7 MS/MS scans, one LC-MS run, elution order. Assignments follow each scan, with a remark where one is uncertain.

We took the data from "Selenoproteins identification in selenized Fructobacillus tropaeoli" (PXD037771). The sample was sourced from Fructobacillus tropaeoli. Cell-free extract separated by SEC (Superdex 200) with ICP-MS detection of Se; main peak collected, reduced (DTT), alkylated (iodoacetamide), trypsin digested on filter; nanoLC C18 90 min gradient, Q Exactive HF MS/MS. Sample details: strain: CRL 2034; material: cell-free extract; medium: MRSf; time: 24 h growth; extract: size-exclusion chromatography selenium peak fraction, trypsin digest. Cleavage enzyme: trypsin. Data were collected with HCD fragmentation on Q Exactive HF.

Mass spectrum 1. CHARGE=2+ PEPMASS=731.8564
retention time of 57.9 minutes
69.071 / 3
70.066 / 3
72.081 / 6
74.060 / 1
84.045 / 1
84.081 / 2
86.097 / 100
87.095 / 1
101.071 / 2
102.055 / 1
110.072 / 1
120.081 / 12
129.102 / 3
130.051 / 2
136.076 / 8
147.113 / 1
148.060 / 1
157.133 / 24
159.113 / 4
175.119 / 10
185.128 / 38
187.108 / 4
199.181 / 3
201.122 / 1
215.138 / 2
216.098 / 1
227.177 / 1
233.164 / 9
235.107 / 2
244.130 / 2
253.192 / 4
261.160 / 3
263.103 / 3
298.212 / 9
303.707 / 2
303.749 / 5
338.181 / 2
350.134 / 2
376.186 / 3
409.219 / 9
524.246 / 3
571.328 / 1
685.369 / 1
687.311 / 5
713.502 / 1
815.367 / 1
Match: ALIFDSQYDAYR at M+1
P(correct): 0.99
Order taken from the database: A1-L2, F4-S6
Assignments:
69.071 / 3 unassigned
70.066 / 3 unassigned
72.081 / 6 unassigned
74.060 / 1 unassigned
84.045 / 1 immonium Q-NH3
84.081 / 2 unassigned
86.097 / 100 immonium L/I
87.095 / 1 unassigned
101.071 / 2 immonium Q
102.055 / 1 unassigned
110.072 / 1 unassigned
120.081 / 12 immonium F
129.102 / 3 unassigned
130.051 / 2 unassigned
136.076 / 8 immonium Y
147.113 / 1 unassigned
148.060 / 1 unassigned
157.133 / 24 a2
159.113 / 4 unassigned
175.119 / 10 y1
185.128 / 38 b2
187.108 / 4 unassigned
199.181 / 3 int LI-CO
201.122 / 1 unassigned
215.138 / 2 unassigned
216.098 / 1 int SQ
227.177 / 1 int LI
233.164 / 9 int IF-CO
235.107 / 2 int AY
244.130 / 2 unassigned
253.192 / 4 unassigned
261.160 / 3 int IF
263.103 / 3 int FD
298.212 / 9 b3
303.707 / 2 unassigned
303.749 / 5 unassigned
338.181 / 2 y2
350.134 / 2 int FDS
376.186 / 3 int IFD
409.219 / 9 y3
524.246 / 3 y4
571.328 / 1 unassigned
685.369 / 1 unassigned
687.311 / 5 y5
713.502 / 1 unassigned
815.367 / 1 y6

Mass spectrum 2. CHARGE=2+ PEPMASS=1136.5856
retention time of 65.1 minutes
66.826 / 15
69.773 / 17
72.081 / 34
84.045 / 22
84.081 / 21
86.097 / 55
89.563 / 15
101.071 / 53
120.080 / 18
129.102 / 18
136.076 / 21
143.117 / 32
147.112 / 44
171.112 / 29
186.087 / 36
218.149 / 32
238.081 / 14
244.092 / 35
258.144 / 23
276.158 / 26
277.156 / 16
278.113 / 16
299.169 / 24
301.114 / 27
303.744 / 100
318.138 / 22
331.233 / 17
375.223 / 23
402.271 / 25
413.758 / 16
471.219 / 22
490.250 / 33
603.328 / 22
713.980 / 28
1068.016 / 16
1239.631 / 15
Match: AVQDGLENDIQGDVTLLDVEK at M+1
P(correct): 0.85
Order taken from the database: A1-V2, D4-G5, L6-L16
Assignments:
66.826 / 15 unassigned
69.773 / 17 unassigned
72.081 / 34 immonium V
84.045 / 22 immonium E-H2O
84.081 / 21 immonium K-NH3
86.097 / 55 immonium L/I
89.563 / 15 unassigned
101.071 / 53 immonium Q
120.080 / 18 unassigned
129.102 / 18 y1-H2O
136.076 / 21 unassigned
143.117 / 32 a2
147.112 / 44 y1
171.112 / 29 b2
186.087 / 36 unassigned
218.149 / 32 unassigned
238.081 / 14 unassigned
244.092 / 35 unassigned
258.144 / 23 y2-H2O
276.158 / 26 y2
277.156 / 16 unassigned
278.113 / 16 unassigned
299.169 / 24 b3
301.114 / 27 int QDG
303.744 / 100 unassigned
318.138 / 22 unassigned
331.233 / 17 unassigned
375.223 / 23 y3
402.271 / 25 unassigned
413.758 / 16 unassigned
471.219 / 22 b5
490.250 / 33 y4
603.328 / 22 y5
713.980 / 28 unassigned
1068.016 / 16 unassigned
1239.631 / 15 unassigned

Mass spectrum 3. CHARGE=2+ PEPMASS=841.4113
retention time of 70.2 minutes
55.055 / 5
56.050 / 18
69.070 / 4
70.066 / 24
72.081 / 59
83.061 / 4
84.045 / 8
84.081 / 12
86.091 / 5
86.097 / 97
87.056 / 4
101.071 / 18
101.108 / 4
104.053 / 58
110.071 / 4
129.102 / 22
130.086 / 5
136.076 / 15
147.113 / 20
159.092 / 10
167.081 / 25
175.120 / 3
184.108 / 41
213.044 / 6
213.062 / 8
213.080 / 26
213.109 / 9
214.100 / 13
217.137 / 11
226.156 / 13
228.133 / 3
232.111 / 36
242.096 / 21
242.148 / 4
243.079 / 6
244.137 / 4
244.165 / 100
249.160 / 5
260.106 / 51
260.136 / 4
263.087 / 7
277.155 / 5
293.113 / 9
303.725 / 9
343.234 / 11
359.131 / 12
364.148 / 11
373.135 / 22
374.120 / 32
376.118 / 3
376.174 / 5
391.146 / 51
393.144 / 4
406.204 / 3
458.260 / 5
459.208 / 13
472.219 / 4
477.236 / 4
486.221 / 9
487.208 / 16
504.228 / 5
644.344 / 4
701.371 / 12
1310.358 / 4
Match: QMMIYEALGWDVPK at M+1
P(correct): 0.99
Order taken from the database: Q1-M2, Y5-G9
Assignments:
55.055 / 5 unassigned
56.050 / 18 unassigned
69.070 / 4 unassigned
70.066 / 24 immonium P
72.081 / 59 immonium V
83.061 / 4 unassigned
84.045 / 8 immonium E-H2O
84.081 / 12 immonium K-NH3
86.091 / 5 unassigned
86.097 / 97 immonium L/I
87.056 / 4 unassigned
101.071 / 18 a1
101.108 / 4 immonium K
104.053 / 58 immonium M
110.071 / 4 unassigned
129.102 / 22 y1-H2O
130.086 / 5 y1-NH3
136.076 / 15 immonium Y
147.113 / 20 y1
159.092 / 10 immonium W
167.081 / 25 unassigned
175.120 / 3 unassigned
184.108 / 41 unassigned
213.044 / 6 unassigned
213.062 / 8 unassigned
213.080 / 26 unassigned
213.109 / 9 unassigned
214.100 / 13 unassigned
217.137 / 11 unassigned
226.156 / 13 y2-H2O
228.133 / 3 unassigned
232.111 / 36 a2
242.096 / 21 b2-H2O
242.148 / 4 int ALG
243.079 / 6 b2-NH3
244.137 / 4 unassigned
244.165 / 100 y2
249.160 / 5 int IY-CO
260.106 / 51 b2
260.136 / 4 unassigned
263.087 / 7 int MM
277.155 / 5 int IY
293.113 / 9 int YE
303.725 / 9 unassigned
343.234 / 11 y3
359.131 / 12 unassigned
364.148 / 11 int YEA
373.135 / 22 b3-H2O
374.120 / 32 b3-NH3
376.118 / 3 unassigned
376.174 / 5 int MMI
391.146 / 51 b3
393.144 / 4 unassigned
406.204 / 3 unassigned
458.260 / 5 y4
459.208 / 13 unassigned
472.219 / 4 int LGWD
477.236 / 4 int IYEA
486.221 / 9 b4-H2O
487.208 / 16 b4-NH3
504.228 / 5 b4
644.344 / 4 y5
701.371 / 12 unassigned
1310.358 / 4 unassigned

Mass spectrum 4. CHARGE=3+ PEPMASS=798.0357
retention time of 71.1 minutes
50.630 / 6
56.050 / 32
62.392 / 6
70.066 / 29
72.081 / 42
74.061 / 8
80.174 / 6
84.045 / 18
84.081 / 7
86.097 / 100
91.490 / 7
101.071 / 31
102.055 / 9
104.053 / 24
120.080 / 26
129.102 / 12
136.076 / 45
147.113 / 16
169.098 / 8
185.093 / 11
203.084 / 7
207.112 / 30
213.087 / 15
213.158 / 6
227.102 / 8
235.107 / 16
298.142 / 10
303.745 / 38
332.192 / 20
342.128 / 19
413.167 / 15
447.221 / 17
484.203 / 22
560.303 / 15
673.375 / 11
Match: AYQDYADATAMM[Oxidation]ADALILDGQK at M+1
P(correct): 0.55
Other candidates: AYQDYADATAM[Oxidation]MADALILDGQK at M+1 [0.35]
The site of the modification is ambiguous.
Assignments (top candidate):
50.630 / 6 unassigned
56.050 / 32 unassigned
62.392 / 6 unassigned
70.066 / 29 unassigned
72.081 / 42 unassigned
74.061 / 8 y1++
80.174 / 6 unassigned
84.045 / 18 immonium Q-NH3
84.081 / 7 immonium K-NH3
86.097 / 100 immonium L/I
91.490 / 7 unassigned
101.071 / 31 immonium Q
102.055 / 9 unassigned
104.053 / 24 immonium M
120.080 / 26 unassigned
129.102 / 12 y1-H2O
136.076 / 45 immonium Y
147.113 / 16 y1
169.098 / 8 unassigned
185.093 / 11 unassigned
203.084 / 7 int AM
207.112 / 30 a2
213.087 / 15 unassigned
213.158 / 6 unassigned
227.102 / 8 unassigned
235.107 / 16 b2
298.142 / 10 unassigned
303.745 / 38 unassigned
332.192 / 20 y3
342.128 / 19 unassigned
413.167 / 15 unassigned
447.221 / 17 y4
484.203 / 22 unassigned
560.303 / 15 y5
673.375 / 11 unassigned

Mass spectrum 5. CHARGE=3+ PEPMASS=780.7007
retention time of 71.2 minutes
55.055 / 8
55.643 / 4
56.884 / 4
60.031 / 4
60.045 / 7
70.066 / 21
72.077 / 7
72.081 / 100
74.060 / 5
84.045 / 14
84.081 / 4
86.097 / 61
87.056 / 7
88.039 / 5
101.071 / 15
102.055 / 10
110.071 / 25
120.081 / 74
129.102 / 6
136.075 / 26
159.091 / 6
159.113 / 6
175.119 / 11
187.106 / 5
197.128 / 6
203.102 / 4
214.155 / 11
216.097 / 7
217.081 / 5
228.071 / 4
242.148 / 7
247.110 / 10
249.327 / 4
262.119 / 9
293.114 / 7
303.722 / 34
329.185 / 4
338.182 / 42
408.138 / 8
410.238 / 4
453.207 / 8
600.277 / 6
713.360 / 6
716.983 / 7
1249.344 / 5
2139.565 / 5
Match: QLSVSEYEDVFNSQLFDYR at M+1
P(correct): 0.90
Order taken from the database: Q1-L2, V4-Q14
Assignments:
55.055 / 8 unassigned
55.643 / 4 unassigned
56.884 / 4 unassigned
60.031 / 4 unassigned
60.045 / 7 immonium S
70.066 / 21 unassigned
72.077 / 7 unassigned
72.081 / 100 immonium V
74.060 / 5 unassigned
84.045 / 14 immonium E-H2O
84.081 / 4 unassigned
86.097 / 61 immonium L/I
87.056 / 7 immonium N
88.039 / 5 immonium D
101.071 / 15 a1
102.055 / 10 immonium E
110.071 / 25 unassigned
120.081 / 74 immonium F
129.102 / 6 unassigned
136.075 / 26 immonium Y
159.091 / 6 unassigned
159.113 / 6 int SV-CO
175.119 / 11 y1
187.106 / 5 int SV
197.128 / 6 unassigned
203.102 / 4 unassigned
214.155 / 11 a2
216.097 / 7 int SQ
217.081 / 5 int SE
228.071 / 4 unassigned
242.148 / 7 b2
247.110 / 10 unassigned
249.327 / 4 unassigned
262.119 / 9 int FN
293.114 / 7 int EY
303.722 / 34 unassigned
329.185 / 4 b3
338.182 / 42 y2
408.138 / 8 int YED
410.238 / 4 b4-H2O
453.207 / 8 y3
600.277 / 6 y4
713.360 / 6 y5
716.983 / 7 unassigned
1249.344 / 5 unassigned
2139.565 / 5 unassigned

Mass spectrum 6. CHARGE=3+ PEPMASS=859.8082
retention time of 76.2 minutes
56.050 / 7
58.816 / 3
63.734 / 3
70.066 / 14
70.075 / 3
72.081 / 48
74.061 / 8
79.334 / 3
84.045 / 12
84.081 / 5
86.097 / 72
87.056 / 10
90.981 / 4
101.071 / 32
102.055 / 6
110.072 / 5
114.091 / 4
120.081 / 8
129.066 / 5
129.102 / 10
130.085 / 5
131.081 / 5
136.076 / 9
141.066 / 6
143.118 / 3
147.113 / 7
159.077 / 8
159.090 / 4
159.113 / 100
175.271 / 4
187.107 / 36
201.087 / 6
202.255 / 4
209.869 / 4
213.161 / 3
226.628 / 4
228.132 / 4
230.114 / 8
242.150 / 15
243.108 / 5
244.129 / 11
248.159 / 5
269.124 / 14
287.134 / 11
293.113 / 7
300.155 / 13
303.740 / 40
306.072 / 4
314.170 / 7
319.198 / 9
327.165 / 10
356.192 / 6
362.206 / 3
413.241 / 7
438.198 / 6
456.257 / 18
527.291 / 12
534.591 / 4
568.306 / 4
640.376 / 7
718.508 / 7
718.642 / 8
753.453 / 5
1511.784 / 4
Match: SVGTQLAEVLQNLDQQVILAHATK at M+1
P(correct): 0.90
Order taken from the database: S1-V2, T4-V17
Assignments:
56.050 / 7 unassigned
58.816 / 3 unassigned
63.734 / 3 unassigned
70.066 / 14 unassigned
70.075 / 3 unassigned
72.081 / 48 immonium V
74.061 / 8 y1++
79.334 / 3 unassigned
84.045 / 12 immonium E-H2O
84.081 / 5 immonium K-NH3
86.097 / 72 immonium L/I
87.056 / 10 immonium N
90.981 / 4 unassigned
101.071 / 32 immonium Q
102.055 / 6 immonium E
110.072 / 5 immonium H
114.091 / 4 unassigned
120.081 / 8 unassigned
129.066 / 5 unassigned
129.102 / 10 y1-H2O
130.085 / 5 y1-NH3
131.081 / 5 int GT-CO
136.076 / 9 unassigned
141.066 / 6 int GT-H2O
143.118 / 3 unassigned
147.113 / 7 y1
159.077 / 8 int GT
159.090 / 4 unassigned
159.113 / 100 a2
175.271 / 4 unassigned
187.107 / 36 b2
201.087 / 6 int AE
202.255 / 4 unassigned
209.869 / 4 unassigned
213.161 / 3 int VL
226.628 / 4 unassigned
228.132 / 4 int NL
230.114 / 8 int TQ
242.150 / 15 int QL
243.108 / 5 int QN
244.129 / 11 b3
248.159 / 5 y2
269.124 / 14 int GTQ-H2O
287.134 / 11 int GTQ
293.113 / 7 unassigned
300.155 / 13 int AEV
303.740 / 40 unassigned
306.072 / 4 unassigned
314.170 / 7 int LAE
319.198 / 9 y3
327.165 / 10 b4-H2O
356.192 / 6 int LQN
362.206 / 3 unassigned
413.241 / 7 int LAEV
438.198 / 6 unassigned
456.257 / 18 y4
527.291 / 12 y5
534.591 / 4 unassigned
568.306 / 4 b6-H2O
640.376 / 7 y6
718.508 / 7 unassigned
718.642 / 8 unassigned
753.453 / 5 y7
1511.784 / 4 unassigned

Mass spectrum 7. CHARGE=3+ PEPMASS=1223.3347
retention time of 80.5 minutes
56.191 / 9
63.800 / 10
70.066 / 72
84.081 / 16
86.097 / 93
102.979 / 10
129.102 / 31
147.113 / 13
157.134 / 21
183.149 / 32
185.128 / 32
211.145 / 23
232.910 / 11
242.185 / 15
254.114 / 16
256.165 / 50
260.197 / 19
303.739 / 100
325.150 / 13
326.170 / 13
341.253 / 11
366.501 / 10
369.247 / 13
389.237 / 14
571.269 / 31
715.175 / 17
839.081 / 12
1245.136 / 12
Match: ALALKPDILLLDEPSSALDPISSAQFEDTLLELK at M+2
P(correct): 0.60
Assignments:
56.191 / 9 unassigned
63.800 / 10 unassigned
70.066 / 72 immonium P
84.081 / 16 immonium K-NH3
86.097 / 93 immonium L/I
102.979 / 10 unassigned
129.102 / 31 y1-H2O
147.113 / 13 y1
157.134 / 21 a2
183.149 / 32 int PI-CO
185.128 / 32 b2
211.145 / 23 int PI
232.910 / 11 unassigned
242.185 / 15 y2-H2O
254.114 / 16 unassigned
256.165 / 50 b3
260.197 / 19 y2
303.739 / 100 unassigned
325.150 / 13 unassigned
326.170 / 13 int PDI
341.253 / 11 a4
366.501 / 10 unassigned
369.247 / 13 b4
389.237 / 14 y3
571.269 / 31 int PSSALD
715.175 / 17 unassigned
839.081 / 12 unassigned
1245.136 / 12 unassigned